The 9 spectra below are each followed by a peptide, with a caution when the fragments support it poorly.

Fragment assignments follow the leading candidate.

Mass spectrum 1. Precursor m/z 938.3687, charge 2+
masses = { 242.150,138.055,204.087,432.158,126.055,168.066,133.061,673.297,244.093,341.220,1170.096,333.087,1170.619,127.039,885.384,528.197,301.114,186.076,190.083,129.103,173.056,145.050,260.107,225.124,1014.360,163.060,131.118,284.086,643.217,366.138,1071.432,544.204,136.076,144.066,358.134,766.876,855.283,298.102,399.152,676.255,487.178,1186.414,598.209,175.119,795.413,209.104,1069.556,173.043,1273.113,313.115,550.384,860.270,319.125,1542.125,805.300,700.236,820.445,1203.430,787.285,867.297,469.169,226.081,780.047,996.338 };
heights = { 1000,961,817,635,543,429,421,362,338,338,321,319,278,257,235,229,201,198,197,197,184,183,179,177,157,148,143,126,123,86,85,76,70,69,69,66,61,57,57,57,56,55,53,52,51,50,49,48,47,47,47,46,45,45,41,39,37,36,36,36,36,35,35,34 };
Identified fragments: 133.061 -> y1, 190.083 -> y2, 319.125 -> y3, 676.255 -> y7, 805.300 -> y8, 1203.430 -> y12, 242.150 -> b2, 341.220 -> b3, 673.297 -> b6, 885.384 -> b8, 1071.432 -> b10, 173.056 -> y2-17, 301.114 -> y3-18, 487.178 -> y5-17, 544.204 -> y6-17, 787.285 -> y8-18, 1186.414 -> y12-17, 225.124 -> b2-17, 244.093 -> int(N(+0.98)GA), 333.087 -> int(C(+57.02)GD), 358.134 -> int(N(+0.98)GAN), 399.152 -> int(PDGE), 432.158 -> int(VC(+57.02)GD), 528.197 -> int(PDGEE), 643.217 -> int(PDGEEN(+0.98))
Proposed peptide: LQVC(+57.02)GDPDGEEN(+0.98)GANEGN
Conf.: 90%
Also possible: LQVC(+57.02)GDPDGEENGAN(+0.98)EGN, probability 10%
Precursor error: +0.2 ppm

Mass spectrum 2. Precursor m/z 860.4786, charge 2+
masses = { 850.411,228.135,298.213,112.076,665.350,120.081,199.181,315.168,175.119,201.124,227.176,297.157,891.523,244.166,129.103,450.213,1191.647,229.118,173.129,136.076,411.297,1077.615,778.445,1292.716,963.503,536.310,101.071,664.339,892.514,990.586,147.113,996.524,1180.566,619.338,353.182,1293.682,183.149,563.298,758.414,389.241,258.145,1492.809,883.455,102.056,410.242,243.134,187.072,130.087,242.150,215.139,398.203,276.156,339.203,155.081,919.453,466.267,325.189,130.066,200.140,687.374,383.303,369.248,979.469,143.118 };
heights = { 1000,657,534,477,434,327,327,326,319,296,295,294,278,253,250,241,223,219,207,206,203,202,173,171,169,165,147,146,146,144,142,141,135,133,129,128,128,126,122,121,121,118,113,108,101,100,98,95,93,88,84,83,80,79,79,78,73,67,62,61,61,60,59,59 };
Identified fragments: 147.113 -> y1, 276.156 -> y2, 389.241 -> y3, 536.310 -> y4, 665.350 -> y5, 778.445 -> y6, 891.523 -> y7, 990.586 -> y8, 1077.615 -> y9, 1292.716 -> y11, 228.135 -> b2, 315.168 -> b3, 129.103 -> y1-18, 130.087 -> y1-17, 258.145 -> y2-18, 297.157 -> b3-18, 410.242 -> b4-18, 200.140 -> a2, 102.056 -> E immonium, 120.081 -> F immonium
Proposed peptide: AK(+27.99)SLTNSVLIEFLEK
Conf.: 85%
Also possible: other, probability 15%
Precursor error: -1.6 ppm

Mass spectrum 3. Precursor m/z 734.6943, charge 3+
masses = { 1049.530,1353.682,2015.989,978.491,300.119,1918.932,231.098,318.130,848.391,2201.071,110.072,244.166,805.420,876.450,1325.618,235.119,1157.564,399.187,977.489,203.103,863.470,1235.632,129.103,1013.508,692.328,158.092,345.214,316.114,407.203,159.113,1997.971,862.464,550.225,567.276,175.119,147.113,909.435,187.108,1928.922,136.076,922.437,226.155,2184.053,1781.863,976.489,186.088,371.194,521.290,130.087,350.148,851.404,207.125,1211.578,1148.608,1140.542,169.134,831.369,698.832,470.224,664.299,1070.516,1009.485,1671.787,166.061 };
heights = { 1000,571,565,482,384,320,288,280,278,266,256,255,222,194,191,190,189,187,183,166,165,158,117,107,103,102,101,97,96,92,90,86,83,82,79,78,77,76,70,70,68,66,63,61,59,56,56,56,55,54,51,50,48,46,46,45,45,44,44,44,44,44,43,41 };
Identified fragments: 147.113 -> y1, 244.166 -> y2, 345.214 -> y3, 692.328 -> y6, 805.420 -> y7, 876.450 -> y8, 1013.508 -> y9, 1157.564 -> y11, 1353.682 -> y13, 1781.863 -> y17, 1918.932 -> y18, 2015.989 -> y19, 186.088 -> b2, 848.391 -> b8, 1325.618 -> b13, 698.832 -> b14(2+), 129.103 -> y1-18, 130.087 -> y1-17, 226.155 -> y2-18, 1140.542 -> y11-17, 1997.971 -> y19-18, 831.369 -> b8-17, 158.092 -> a2, 2201.071 -> parent, 159.113 -> int(VS-28), 187.108 -> int(VS), 207.125 -> int(PH-28), 235.119 -> int(PH), 316.114 -> int(DEA), 350.148 -> int(PHD), 550.225 -> int(PHDEA), 110.072 -> H immonium
Proposed peptide: NAPHDEAIPVSGHAITMDTPK via the M+1 peak
Conf.: 99%

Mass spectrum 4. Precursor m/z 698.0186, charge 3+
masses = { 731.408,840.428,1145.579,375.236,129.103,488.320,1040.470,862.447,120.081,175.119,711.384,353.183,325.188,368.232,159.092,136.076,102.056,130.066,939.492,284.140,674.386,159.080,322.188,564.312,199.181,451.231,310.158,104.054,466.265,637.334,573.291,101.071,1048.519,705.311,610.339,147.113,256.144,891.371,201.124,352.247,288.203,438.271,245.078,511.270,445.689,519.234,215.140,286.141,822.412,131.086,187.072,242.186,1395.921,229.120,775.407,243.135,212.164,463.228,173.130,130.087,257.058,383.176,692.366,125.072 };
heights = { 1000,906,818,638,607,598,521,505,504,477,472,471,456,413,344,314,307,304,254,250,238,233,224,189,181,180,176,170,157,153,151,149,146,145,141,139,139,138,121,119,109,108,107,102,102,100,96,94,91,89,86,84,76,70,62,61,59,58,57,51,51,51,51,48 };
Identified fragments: 175.119 -> y1, 322.188 -> y2, 451.231 -> y3, 564.312 -> y4, 711.384 -> y5, 840.428 -> y6, 939.492 -> y7, 511.270 -> b3, 610.339 -> b4, 463.228 -> b7(2+), 1040.470 -> b8, 822.412 -> y6-18, 286.141 -> int(VGE), 102.056 -> E immonium, 120.081 -> F immonium
Proposed peptide: VK(+226.08)GVGEEDLVEFLEFR
Conf.: 80%
Also possible: other, probability 20%

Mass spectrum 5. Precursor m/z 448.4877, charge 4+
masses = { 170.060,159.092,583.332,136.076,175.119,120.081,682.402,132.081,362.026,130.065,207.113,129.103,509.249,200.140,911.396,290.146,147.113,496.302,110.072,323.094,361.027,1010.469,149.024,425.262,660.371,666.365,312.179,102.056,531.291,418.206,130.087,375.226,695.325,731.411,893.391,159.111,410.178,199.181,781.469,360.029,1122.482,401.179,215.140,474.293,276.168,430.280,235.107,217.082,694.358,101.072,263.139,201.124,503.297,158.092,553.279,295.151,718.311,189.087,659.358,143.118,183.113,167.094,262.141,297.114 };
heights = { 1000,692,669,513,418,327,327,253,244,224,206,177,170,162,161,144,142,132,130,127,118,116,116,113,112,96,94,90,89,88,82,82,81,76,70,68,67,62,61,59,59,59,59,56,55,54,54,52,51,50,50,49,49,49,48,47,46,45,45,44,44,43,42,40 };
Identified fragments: 175.119 -> y1, 312.179 -> y2, 425.262 -> y3, 496.302 -> y4, 583.332 -> y5, 682.402 -> y6, 781.469 -> y7, 509.249 -> b4, 1010.469 -> b8, 158.092 -> y1-17, 295.151 -> y2-17, 159.111 -> a2, 410.178 -> int(SQH(+57.02)), 101.072 -> Q immonium, 102.056 -> E immonium, 110.072 -> H immonium, 159.092 -> W immonium
Proposed peptide: VSQH(+57.02)VWSEVVSALHR
Conf.: 55%
Also possible: (+57.02)-VSQHVWSEVVSALHR, probability 15%; other, probability 30%

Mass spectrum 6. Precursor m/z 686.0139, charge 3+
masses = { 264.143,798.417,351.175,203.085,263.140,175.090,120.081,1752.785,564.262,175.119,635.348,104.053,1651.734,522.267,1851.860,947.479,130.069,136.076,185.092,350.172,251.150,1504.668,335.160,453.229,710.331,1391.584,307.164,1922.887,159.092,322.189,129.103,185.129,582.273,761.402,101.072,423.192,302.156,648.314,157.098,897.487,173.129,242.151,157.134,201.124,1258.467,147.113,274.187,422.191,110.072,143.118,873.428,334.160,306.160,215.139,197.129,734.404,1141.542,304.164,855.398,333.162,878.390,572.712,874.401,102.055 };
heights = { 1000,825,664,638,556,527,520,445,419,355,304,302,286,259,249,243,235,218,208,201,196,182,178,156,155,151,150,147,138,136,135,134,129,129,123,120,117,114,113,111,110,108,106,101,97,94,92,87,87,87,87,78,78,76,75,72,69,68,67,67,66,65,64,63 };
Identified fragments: 175.119 -> y1, 304.164 -> y2, 522.267 -> y4, 635.348 -> y5, 798.417 -> y6, 897.487 -> y7, 251.150 -> b2, 873.428 -> b7, 1141.542 -> b10-18, 242.151 -> int(GIA), 102.055 -> E immonium, 110.072 -> H immonium, 120.081 -> F immonium, 136.076 -> Y immonium, 159.092 -> W immonium
Proposed peptide: LHW(+31.99)FSGIANTVYIAFER
Conf.: 80%
Also possible: other, probability 20%

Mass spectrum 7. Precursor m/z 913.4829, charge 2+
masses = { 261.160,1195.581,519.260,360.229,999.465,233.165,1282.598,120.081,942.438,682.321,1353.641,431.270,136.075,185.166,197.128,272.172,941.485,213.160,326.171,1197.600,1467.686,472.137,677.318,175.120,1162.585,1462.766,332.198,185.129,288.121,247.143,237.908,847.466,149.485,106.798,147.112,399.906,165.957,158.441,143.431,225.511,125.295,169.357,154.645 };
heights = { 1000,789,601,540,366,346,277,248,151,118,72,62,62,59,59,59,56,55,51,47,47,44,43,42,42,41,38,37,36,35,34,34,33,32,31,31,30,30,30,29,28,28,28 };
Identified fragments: 147.112 -> y1, 519.260 -> y5, 682.321 -> y6, 942.438 -> y8, 999.465 -> y9, 1195.581 -> y11, 1282.598 -> y12, 1353.641 -> y13, 677.318 -> y13(2+), 261.160 -> b2, 360.229 -> b3, 233.165 -> a2, 185.129 -> int(IA), 185.166 -> int(VI-28), 197.128 -> int(PV), 213.160 -> int(VI), 247.143 -> int(FV), 120.081 -> F immonium, 136.075 -> Y immonium
Proposed peptide: LFVIASPVGPYYPSGMK
Conf.: 99%
Precursor error: +1.5 ppm

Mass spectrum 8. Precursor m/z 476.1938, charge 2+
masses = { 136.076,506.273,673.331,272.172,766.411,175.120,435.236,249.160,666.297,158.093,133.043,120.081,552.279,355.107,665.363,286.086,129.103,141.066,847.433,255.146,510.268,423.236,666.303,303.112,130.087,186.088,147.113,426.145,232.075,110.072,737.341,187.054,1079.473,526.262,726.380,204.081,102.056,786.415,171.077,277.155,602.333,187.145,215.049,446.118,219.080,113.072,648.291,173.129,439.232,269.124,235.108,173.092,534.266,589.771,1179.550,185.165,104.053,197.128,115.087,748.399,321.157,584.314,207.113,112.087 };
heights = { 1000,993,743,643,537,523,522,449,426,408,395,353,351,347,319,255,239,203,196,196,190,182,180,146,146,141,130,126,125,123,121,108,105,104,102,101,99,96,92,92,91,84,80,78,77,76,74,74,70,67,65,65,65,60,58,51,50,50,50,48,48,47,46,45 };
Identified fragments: 175.120 -> y1, 272.172 -> y2, 435.236 -> y3, 506.273 -> y4, 666.303 -> y5, 737.341 -> y6, 215.049 -> b2, 286.086 -> b3, 446.118 -> b4, 158.093 -> y1-17, 255.146 -> y2-17, 187.054 -> a2, 303.112 -> int(AAC(+57.02)), 112.087 -> R-17 immonium, 133.043 -> C(cam) immonium, 136.076 -> Y immonium
Proposed peptide: C(+39.99)AAC(+57.02)AYPR
Conf.: 75%
Also possible: other, probability 25%

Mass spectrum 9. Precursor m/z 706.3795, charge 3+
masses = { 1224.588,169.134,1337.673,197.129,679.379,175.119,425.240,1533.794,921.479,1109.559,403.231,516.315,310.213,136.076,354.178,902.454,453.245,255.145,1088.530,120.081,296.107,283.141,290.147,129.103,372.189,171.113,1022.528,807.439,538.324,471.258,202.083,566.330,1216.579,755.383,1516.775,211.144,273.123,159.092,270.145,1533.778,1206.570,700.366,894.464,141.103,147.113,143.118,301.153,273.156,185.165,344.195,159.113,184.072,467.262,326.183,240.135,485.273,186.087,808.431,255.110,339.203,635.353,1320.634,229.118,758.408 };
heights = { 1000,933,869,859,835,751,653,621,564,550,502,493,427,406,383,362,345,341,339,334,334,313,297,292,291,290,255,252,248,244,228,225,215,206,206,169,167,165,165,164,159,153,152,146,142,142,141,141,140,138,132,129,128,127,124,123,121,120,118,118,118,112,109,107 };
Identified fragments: 175.119 -> y1, 290.147 -> y2, 403.231 -> y3, 516.315 -> y4, 679.379 -> y5, 807.439 -> y6, 921.479 -> y7, 1022.528 -> y8, 1109.559 -> y9, 1224.588 -> y10, 1337.673 -> y11, 1533.794 -> y13, 202.083 -> b3, 301.153 -> b4, 372.189 -> b5, 471.258 -> b6, 273.123 -> y2-17, 1206.570 -> y10-18, 1516.775 -> y13-17, 184.072 -> b3-18, 283.141 -> b4-18, 354.178 -> b5-18, 453.245 -> b6-18, 566.330 -> b7-18, 273.156 -> a4, 344.195 -> a5, 143.118 -> int(VA-28), 169.134 -> int(PV-28), 171.113 -> int(VA), 197.129 -> int(PV), 211.144 -> int(LP), 229.118 -> int(ID), 310.213 -> int(VLP), 425.240 -> int(PVID), 136.076 -> Y immonium
Proposed peptide: GGSVAVLPVIDSTNQYLLDR
Conf.: 99%
Precursor error: +0.1 ppm

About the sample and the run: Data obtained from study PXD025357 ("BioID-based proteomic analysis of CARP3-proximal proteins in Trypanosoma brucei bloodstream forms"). Sampled organism(s): Trypanosoma brucei. The proteins had been digested by trypsin. Instrument used: Q Exactive. These are deconvoluted peaks, so an ion of higher charge, the precursor included, can appear at its 1+ m/z.